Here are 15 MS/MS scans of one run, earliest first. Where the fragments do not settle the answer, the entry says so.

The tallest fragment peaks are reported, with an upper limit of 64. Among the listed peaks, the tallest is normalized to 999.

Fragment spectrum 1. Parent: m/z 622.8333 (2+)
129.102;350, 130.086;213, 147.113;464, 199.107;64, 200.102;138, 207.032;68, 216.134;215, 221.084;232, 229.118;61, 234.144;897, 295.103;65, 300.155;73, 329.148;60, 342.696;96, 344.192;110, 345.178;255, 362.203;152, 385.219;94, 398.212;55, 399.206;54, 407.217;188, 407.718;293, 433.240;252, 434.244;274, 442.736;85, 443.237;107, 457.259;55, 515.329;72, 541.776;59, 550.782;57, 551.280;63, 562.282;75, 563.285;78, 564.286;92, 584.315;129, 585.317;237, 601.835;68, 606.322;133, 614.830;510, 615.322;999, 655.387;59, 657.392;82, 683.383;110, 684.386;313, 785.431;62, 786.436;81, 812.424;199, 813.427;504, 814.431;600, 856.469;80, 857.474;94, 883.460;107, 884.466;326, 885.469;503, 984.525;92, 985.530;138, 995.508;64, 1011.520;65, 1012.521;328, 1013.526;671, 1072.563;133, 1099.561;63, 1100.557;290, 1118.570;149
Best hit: RVEAQVEAQSK
Est. probability: 99%
Matched intensity: 30%
Cleavages seen: 7 of 10
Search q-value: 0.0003
Observed mass: 1243.652 Da
Peak identities:
129.102;350 "y1-18", 130.086;213 "y1-17", 147.113;464 "y1", 199.107;64 "unassigned", 200.102;138 "unassigned", 207.032;68 "unassigned", 216.134;215 "y2-18", 221.084;232 "unassigned", 229.118;61 "unassigned", 234.144;897 "y2", 295.103;65 "unassigned", 300.155;73 "int(VEA)", 329.148;60 "unassigned", 342.696;96 "unassigned", 344.192;110 "y3-18", 345.178;255 "y3-17", 362.203;152 "y3", 385.219;94 "b3", 398.212;55 "unassigned", 399.206;54 "unassigned", 407.217;188 "unassigned", 407.718;293 "unassigned", 433.240;252 "y4", 434.244;274 "unassigned", 442.736;85 "unassigned", 443.237;107 "unassigned", 457.259;55 "unassigned", 515.329;72 "unassigned", 541.776;59 "unassigned", 550.782;57 "unassigned", 551.280;63 "unassigned", 562.282;75 "y5", 563.285;78 "unassigned", 564.286;92 "unassigned", 584.315;129 "b5", 585.317;237 "unassigned", 601.835;68 "unassigned", 606.322;133 "unassigned", 614.830;510 "unassigned", 615.322;999 "unassigned", 655.387;59 "a6", 657.392;82 "unassigned", 683.383;110 "b6", 684.386;313 "unassigned", 785.431;62 "unassigned", 786.436;81 "unassigned", 812.424;199 "b7", 813.427;504 "unassigned", 814.431;600 "unassigned", 856.469;80 "unassigned", 857.474;94 "unassigned", 883.460;107 "b8", 884.466;326 "unassigned", 885.469;503 "unassigned", 984.525;92 "unassigned", 985.530;138 "unassigned", 995.508;64 "unassigned", 1011.520;65 "b9", 1012.521;328 "unassigned", 1013.526;671 "unassigned", 1072.563;133 "unassigned", 1099.561;63 "unassigned", 1100.557;290 "unassigned", 1118.570;149 "unassigned"

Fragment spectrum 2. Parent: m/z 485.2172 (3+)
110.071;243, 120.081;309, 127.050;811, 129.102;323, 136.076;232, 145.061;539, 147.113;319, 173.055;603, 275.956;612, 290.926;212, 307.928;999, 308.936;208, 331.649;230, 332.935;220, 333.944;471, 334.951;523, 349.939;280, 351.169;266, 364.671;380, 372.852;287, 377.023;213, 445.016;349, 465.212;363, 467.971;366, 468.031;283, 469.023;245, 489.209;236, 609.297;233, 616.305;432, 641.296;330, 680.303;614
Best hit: GDSYHTIGGTNGM(+15.99)K
Est. probability: 90%
Matched intensity: 42%
Cleavages seen: 5 of 13
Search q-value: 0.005
Observed mass: 1452.630 Da
Peak identities:
110.071;243 "Imm-H", 120.081;309 "unassigned", 127.050;811 "unassigned", 129.102;323 "y1-18", 136.076;232 "Imm-Y", 145.061;539 "a2", 147.113;319 "y1", 173.055;603 "b2", 275.956;612 "unassigned", 290.926;212 "unassigned", 307.928;999 "unassigned", 308.936;208 "unassigned", 331.649;230 "y7-18^2", 332.935;220 "unassigned", 333.944;471 "unassigned", 334.951;523 "unassigned", 349.939;280 "unassigned", 351.169;266 "y3", 364.671;380 "unassigned", 372.852;287 "unassigned", 377.023;213 "unassigned", 445.016;349 "unassigned", 465.212;363 "y4", 467.971;366 "unassigned", 468.031;283 "unassigned", 469.023;245 "unassigned", 489.209;236 "int(SYHT)", 609.297;233 "y12-64^2", 616.305;432 "y7-64", 641.296;330 "y12^2", 680.303;614 "y7"

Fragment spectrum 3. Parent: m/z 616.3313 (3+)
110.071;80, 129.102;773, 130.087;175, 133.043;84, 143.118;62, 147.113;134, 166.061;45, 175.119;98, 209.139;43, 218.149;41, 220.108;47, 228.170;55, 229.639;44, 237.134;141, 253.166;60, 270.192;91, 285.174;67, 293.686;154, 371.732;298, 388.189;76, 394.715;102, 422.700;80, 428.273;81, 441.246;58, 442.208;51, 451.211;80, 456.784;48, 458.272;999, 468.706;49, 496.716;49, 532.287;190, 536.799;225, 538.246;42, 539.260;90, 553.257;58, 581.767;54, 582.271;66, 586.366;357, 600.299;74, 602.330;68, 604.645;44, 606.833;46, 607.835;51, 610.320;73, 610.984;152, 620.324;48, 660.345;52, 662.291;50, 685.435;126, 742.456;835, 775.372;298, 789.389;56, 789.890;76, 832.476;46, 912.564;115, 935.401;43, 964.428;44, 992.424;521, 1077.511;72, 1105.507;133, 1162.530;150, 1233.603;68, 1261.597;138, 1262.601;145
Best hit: (+42.01)-M(+15.99)QAARM(+15.99)AASLGRQLLR
Est. probability: 70%
Also possible: none of these - 30%
Observed mass: 1845.972 Da
Peak identities:
110.071;80 "unassigned", 129.102;773 "unassigned", 130.087;175 "unassigned", 133.043;84 "unassigned", 143.118;62 "unassigned", 147.113;134 "unassigned", 166.061;45 "unassigned", 175.119;98 "y1", 209.139;43 "unassigned", 218.149;41 "unassigned", 220.108;47 "unassigned", 228.170;55 "unassigned", 229.639;44 "unassigned", 237.134;141 "unassigned", 253.166;60 "unassigned", 270.192;91 "unassigned", 285.174;67 "unassigned", 293.686;154 "unassigned", 371.732;298 "y6^2", 388.189;76 "unassigned", 394.715;102 "unassigned", 422.700;80 "unassigned", 428.273;81 "y7^2", 441.246;58 "unassigned", 442.208;51 "unassigned", 451.211;80 "unassigned", 456.784;48 "unassigned", 458.272;999 "unassigned", 468.706;49 "unassigned", 496.716;49 "b9^2", 532.287;190 "unassigned", 536.799;225 "unassigned", 538.246;42 "unassigned", 539.260;90 "unassigned", 553.257;58 "b10^2", 581.767;54 "b11^2", 582.271;66 "b11^2 iso1", 586.366;357 "unassigned", 600.299;74 "unassigned", 602.330;68 "unassigned", 604.645;44 "unassigned", 606.833;46 "unassigned", 607.835;51 "y11-17^2", 610.320;73 "p-18^3", 610.984;152 "unassigned", 620.324;48 "unassigned", 660.345;52 "unassigned", 662.291;50 "unassigned", 685.435;126 "y5", 742.456;835 "y6", 775.372;298 "unassigned", 789.389;56 "unassigned", 789.890;76 "unassigned", 832.476;46 "unassigned", 912.564;115 "unassigned", 935.401;43 "unassigned", 964.428;44 "a9", 992.424;521 "b9", 1077.511;72 "a10", 1105.507;133 "b10", 1162.530;150 "b11", 1233.603;68 "unassigned", 1261.597;138 "unassigned", 1262.601;145 "unassigned"
Likely also present: IRFDQDC(+57.02)GIGVKPVSR/3 at m/z 616.32, with b2 270.192, y4 458.272, b4 532.287, y5 586.366, b5 660.345, b6 775.372, b7 935.401, b11 1261.597

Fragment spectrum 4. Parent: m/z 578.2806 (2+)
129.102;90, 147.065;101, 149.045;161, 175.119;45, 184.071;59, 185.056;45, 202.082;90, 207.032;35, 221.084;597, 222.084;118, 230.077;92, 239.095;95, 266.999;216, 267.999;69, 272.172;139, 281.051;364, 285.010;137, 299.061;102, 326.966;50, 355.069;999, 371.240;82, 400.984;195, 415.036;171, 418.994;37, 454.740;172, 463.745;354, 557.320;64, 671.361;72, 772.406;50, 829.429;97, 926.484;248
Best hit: NDPGTNWVPR
Est. probability: 99%
Matched intensity: 29%
Cleavages seen: 8 of 9
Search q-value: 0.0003
Observed mass: 1154.547 Da
Peak identities:
129.102;90 "unassigned", 147.065;101 "unassigned", 149.045;161 "unassigned", 175.119;45 "y1", 184.071;59 "unassigned", 185.056;45 "unassigned", 202.082;90 "a2", 207.032;35 "unassigned", 221.084;597 "unassigned", 222.084;118 "unassigned", 230.077;92 "b2", 239.095;95 "unassigned", 266.999;216 "unassigned", 267.999;69 "unassigned", 272.172;139 "y2", 281.051;364 "unassigned", 285.010;137 "unassigned", 299.061;102 "unassigned", 326.966;50 "unassigned", 355.069;999 "unassigned", 371.240;82 "y3", 400.984;195 "unassigned", 415.036;171 "unassigned", 418.994;37 "unassigned", 454.740;172 "y8-18^2", 463.745;354 "y8^2", 557.320;64 "y4", 671.361;72 "y5", 772.406;50 "y6", 829.429;97 "y7", 926.484;248 "y8"

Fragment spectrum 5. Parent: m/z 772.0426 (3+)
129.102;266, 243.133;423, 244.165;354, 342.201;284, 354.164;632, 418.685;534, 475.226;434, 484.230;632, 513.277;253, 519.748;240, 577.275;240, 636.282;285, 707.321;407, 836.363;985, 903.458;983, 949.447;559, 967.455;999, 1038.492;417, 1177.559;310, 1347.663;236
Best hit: HAGNNAAAELIDVAPM(+15.99)TYSQPK
Est. probability: 90%
Matched intensity: 95%
Cleavages seen: 8 of 21
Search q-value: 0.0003
Observed mass: 2313.106 Da
Peak identities:
129.102;266 "y1-18", 243.133;423 "int(EL)", 244.165;354 "y2", 342.201;284 "int(LID)", 354.164;632 "b8^2", 418.685;534 "b9^2", 475.226;434 "b10^2", 484.230;632 "y8^2", 513.277;253 "unassigned", 519.748;240 "y9^2", 577.275;240 "unassigned", 636.282;285 "b7", 707.321;407 "b8", 836.363;985 "b9", 903.458;983 "y8-64", 949.447;559 "b10", 967.455;999 "y8", 1038.492;417 "y9", 1177.559;310 "b12", 1347.663;236 "b14"

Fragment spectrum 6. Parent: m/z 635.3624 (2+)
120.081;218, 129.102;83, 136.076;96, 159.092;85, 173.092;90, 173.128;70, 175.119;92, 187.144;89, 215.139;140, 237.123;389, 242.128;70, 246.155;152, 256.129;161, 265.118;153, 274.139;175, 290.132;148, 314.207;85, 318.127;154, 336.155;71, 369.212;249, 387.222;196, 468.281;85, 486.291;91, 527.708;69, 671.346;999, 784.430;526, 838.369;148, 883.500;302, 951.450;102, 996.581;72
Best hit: TATLVIPVGENR
Est. probability: 50%
Also possible: TATLVLPVGENR - 50%
The sequence fits with Ile and with Leu.
Observed mass: 1268.710 Da
Peak identities for the leading candidate:
120.081;218 "unassigned", 129.102;83 "unassigned", 136.076;96 "unassigned", 159.092;85 "unassigned", 173.092;90 "b2", 173.128;70 "unassigned", 175.119;92 "y1", 187.144;89 "int(TL-28)", 215.139;140 "int(TL)", 237.123;389 "unassigned", 242.128;70 "unassigned", 246.155;152 "unassigned", 256.129;161 "b3-18", 265.118;153 "unassigned", 274.139;175 "b3", 290.132;148 "unassigned", 314.207;85 "int(TLV)", 318.127;154 "unassigned", 336.155;71 "unassigned", 369.212;249 "b4-18", 387.222;196 "b4", 468.281;85 "b5-18", 486.291;91 "b5", 527.708;69 "unassigned", 671.346;999 "y6", 784.430;526 "y7", 838.369;148 "unassigned", 883.500;302 "y8", 951.450;102 "unassigned", 996.581;72 "y9"

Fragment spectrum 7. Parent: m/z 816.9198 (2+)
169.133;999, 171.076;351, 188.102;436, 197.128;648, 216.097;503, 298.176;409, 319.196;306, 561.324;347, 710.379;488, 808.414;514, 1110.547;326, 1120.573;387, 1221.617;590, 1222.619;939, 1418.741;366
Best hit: NTPVTTELTDIETAK
Est. probability: 90%
Matched intensity: 61%
Cleavages seen: 5 of 14
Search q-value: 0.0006
Observed mass: 1631.825 Da
Peak identities:
169.133;999 "int(PV-28)", 171.076;351 "unassigned", 188.102;436 "a2", 197.128;648 "int(PV)", 216.097;503 "b2", 298.176;409 "int(TPV)", 319.196;306 "y3", 561.324;347 "y5", 710.379;488 "unassigned", 808.414;514 "unassigned", 1110.547;326 "unassigned", 1120.573;387 "y10", 1221.617;590 "y11", 1222.619;939 "unassigned", 1418.741;366 "unassigned"

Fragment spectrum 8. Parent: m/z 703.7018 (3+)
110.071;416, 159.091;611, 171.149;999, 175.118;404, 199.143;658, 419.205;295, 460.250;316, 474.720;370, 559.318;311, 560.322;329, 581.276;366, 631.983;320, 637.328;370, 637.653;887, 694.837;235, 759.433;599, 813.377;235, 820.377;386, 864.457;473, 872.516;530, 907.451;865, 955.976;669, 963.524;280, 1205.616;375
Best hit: VVPPGTGIC(+57.02)HQVNLEYLGR
Est. probability: 90%
Matched intensity: 55%
Cleavages seen: 7 of 18
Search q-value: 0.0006
Observed mass: 2108.084 Da
Peak identities:
110.071;416 "Imm-H", 159.091;611 "unassigned", 171.149;999 "a2", 175.118;404 "y1", 199.143;658 "b2", 419.205;295 "unassigned", 460.250;316 "unassigned", 474.720;370 "unassigned", 559.318;311 "unassigned", 560.322;329 "unassigned", 581.276;366 "unassigned", 631.983;320 "unassigned", 637.328;370 "y5", 637.653;887 "y17^3", 694.837;235 "y11^2", 759.433;599 "unassigned", 813.377;235 "unassigned", 820.377;386 "unassigned", 864.457;473 "y7", 872.516;530 "unassigned", 907.451;865 "y16^2", 955.976;669 "y17^2", 963.524;280 "y8", 1205.616;375 "unassigned"
Likely also present: VVADM(+15.99)LTVVGIDR/2 at m/z 702.38, with y4 460.250, y5 559.318, y7 759.433, y8 872.516, y11 1205.616

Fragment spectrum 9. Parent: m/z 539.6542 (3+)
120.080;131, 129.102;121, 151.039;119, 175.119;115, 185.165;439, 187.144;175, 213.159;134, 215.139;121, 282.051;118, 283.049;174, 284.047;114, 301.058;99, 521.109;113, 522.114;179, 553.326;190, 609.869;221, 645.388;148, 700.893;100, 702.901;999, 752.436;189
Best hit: LVDALGLPRPAPLER
Est. probability: 65%
Also possible: LVDAIGLPRPAPLER - 25%
The sequence fits with Ile and with Leu.
Observed mass: 1615.941 Da
Peak identities for the leading candidate:
120.080;131 "unassigned", 129.102;121 "unassigned", 151.039;119 "unassigned", 175.119;115 "y1", 185.165;439 "a2", 187.144;175 "unassigned", 213.159;134 "b2", 215.139;121 "unassigned", 282.051;118 "unassigned", 283.049;174 "unassigned", 284.047;114 "unassigned", 301.058;99 "unassigned", 521.109;113 "unassigned", 522.114;179 "unassigned", 553.326;190 "y10^2", 609.869;221 "y11^2", 645.388;148 "y12^2", 700.893;100 "unassigned", 702.901;999 "y13^2", 752.436;189 "y14^2"

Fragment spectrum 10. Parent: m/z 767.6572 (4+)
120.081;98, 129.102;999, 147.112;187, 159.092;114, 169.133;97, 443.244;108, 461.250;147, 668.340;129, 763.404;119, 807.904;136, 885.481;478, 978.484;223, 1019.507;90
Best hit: KGAGQELENDTQKLTLNDVKPVLDGWAK
Est. probability: 60%
Also possible: none of these - 40%
Observed mass: 3066.600 Da
Peak identities:
120.081;98 "b3-18^2", 129.102;999 "y1-18", 147.112;187 "y1", 159.092;114 "Imm-W", 169.133;97 "unassigned", 443.244;108 "y8^2", 461.250;147 "y4", 668.340;129 "int(PVLDGW)", 763.404;119 "p-17^4", 807.904;136 "unassigned", 885.481;478 "y8", 978.484;223 "b18^2", 1019.507;90 "b19-17^2"

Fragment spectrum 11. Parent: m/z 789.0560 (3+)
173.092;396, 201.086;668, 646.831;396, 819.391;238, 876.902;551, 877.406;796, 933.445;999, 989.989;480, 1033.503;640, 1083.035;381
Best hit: AEVSLIDETDAAERESEVFVR
Est. probability: 90%
Matched intensity: 100%
Cleavages seen: 7 of 20
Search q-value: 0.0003
Observed mass: 2364.146 Da
Peak identities:
173.092;396 "a2", 201.086;668 "b2", 646.831;396 "y11^2", 819.391;238 "y14^2", 876.902;551 "y15^2", 877.406;796 "y15^2 iso1", 933.445;999 "y16^2", 989.989;480 "y17^2", 1033.503;640 "y18^2", 1083.035;381 "y19^2"

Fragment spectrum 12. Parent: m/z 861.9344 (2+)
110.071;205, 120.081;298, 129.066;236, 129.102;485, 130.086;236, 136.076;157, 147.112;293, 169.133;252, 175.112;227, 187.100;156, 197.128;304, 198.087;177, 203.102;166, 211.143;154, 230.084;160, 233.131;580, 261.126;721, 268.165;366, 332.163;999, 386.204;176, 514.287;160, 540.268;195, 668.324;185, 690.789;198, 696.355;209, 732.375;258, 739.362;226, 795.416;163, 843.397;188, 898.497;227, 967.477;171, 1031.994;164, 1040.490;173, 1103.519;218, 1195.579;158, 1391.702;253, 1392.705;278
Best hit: M(+15.99)IAPVLDDIAATYEGK
Est. probability: 90%
Matched intensity: 60%
Cleavages seen: 7 of 15
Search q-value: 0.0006
Observed mass: 1721.854 Da
Peak identities:
110.071;205 "unassigned", 120.081;298 "unassigned", 129.066;236 "unassigned", 129.102;485 "y1-18", 130.086;236 "y1-17", 136.076;157 "Imm-Y", 147.112;293 "y1", 169.133;252 "unassigned", 175.112;227 "unassigned", 187.100;156 "unassigned", 197.128;304 "b2-64", 198.087;177 "unassigned", 203.102;166 "unassigned", 211.143;154 "unassigned", 230.084;160 "unassigned", 233.131;580 "a2", 261.126;721 "b2", 268.165;366 "b3-64", 332.163;999 "b3", 386.204;176 "unassigned", 514.287;160 "unassigned", 540.268;195 "int(PVLDD)", 668.324;185 "y6", 690.789;198 "unassigned", 696.355;209 "y13^2", 732.375;258 "unassigned", 739.362;226 "y7", 795.416;163 "unassigned", 843.397;188 "unassigned", 898.497;227 "unassigned", 967.477;171 "y9", 1031.994;164 "unassigned", 1040.490;173 "unassigned", 1103.519;218 "unassigned", 1195.579;158 "y11", 1391.702;253 "y13", 1392.705;278 "y13 iso1"

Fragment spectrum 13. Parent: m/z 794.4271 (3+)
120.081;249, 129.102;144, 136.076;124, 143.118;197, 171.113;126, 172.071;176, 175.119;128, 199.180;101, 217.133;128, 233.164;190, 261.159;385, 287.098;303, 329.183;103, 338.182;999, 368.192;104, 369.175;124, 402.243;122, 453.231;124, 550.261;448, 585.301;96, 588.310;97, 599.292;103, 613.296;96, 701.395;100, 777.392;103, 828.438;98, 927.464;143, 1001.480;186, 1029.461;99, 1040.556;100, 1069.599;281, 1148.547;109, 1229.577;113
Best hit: NGDIVAIDGVEKTPATVLADLNR
Est. probability: 90%
Matched intensity: 20%
Cleavages seen: 7 of 22
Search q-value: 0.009
Observed mass: 2380.259 Da
Peak identities:
120.081;249 "unassigned", 129.102;144 "unassigned", 136.076;124 "unassigned", 143.118;197 "unassigned", 171.113;126 "unassigned", 172.071;176 "b2", 175.119;128 "y1", 199.180;101 "unassigned", 217.133;128 "unassigned", 233.164;190 "unassigned", 261.159;385 "unassigned", 287.098;303 "b3", 329.183;103 "unassigned", 338.182;999 "unassigned", 368.192;104 "unassigned", 369.175;124 "unassigned", 402.243;122 "y3", 453.231;124 "unassigned", 550.261;448 "unassigned", 585.301;96 "unassigned", 588.310;97 "y5", 599.292;103 "unassigned", 613.296;96 "unassigned", 701.395;100 "y6", 777.392;103 "unassigned", 828.438;98 "unassigned", 927.464;143 "unassigned", 1001.480;186 "unassigned", 1029.461;99 "unassigned", 1040.556;100 "unassigned", 1069.599;281 "y10", 1148.547;109 "unassigned", 1229.577;113 "unassigned"

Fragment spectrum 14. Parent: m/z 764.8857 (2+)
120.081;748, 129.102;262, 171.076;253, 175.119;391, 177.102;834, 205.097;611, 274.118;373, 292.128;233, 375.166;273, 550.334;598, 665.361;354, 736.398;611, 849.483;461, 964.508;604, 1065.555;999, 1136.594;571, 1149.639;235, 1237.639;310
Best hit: GFSTATDLADYLVR
Est. probability: 99%
Matched intensity: 91%
Cleavages seen: 10 of 13
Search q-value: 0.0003
Observed mass: 1527.757 Da
Peak identities:
120.081;748 "Imm-F", 129.102;262 "unassigned", 171.076;253 "unassigned", 175.119;391 "y1", 177.102;834 "a2", 205.097;611 "b2", 274.118;373 "b3-18", 292.128;233 "b3", 375.166;273 "b4-18", 550.334;598 "y4", 665.361;354 "y5", 736.398;611 "y6", 849.483;461 "y7", 964.508;604 "y8", 1065.555;999 "y9", 1136.594;571 "y10", 1149.639;235 "unassigned", 1237.639;310 "y11"

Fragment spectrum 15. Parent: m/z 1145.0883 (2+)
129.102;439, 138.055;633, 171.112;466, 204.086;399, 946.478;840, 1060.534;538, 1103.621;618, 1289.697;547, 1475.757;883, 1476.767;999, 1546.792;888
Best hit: AVLDSWAAGEWFTARPAIAEK
Est. probability: 90%
Matched intensity: 67%
Cleavages seen: 5 of 20
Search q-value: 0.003
Observed mass: 2288.162 Da
Peak identities:
129.102;439 "y1-18", 138.055;633 "unassigned", 171.112;466 "b2", 204.086;399 "unassigned", 946.478;840 "unassigned", 1060.534;538 "unassigned", 1103.621;618 "y10", 1289.697;547 "y11", 1475.757;883 "y13", 1476.767;999 "y13 iso1", 1546.792;888 "y14"

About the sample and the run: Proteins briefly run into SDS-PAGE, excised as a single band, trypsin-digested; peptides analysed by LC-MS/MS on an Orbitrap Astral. The sample: material: biological traces on historical clothing; extract: SDS-PAGE single band, trypsin digest. Proteins were proteolysed with trypsin. Data acquired on Orbitrap Astral.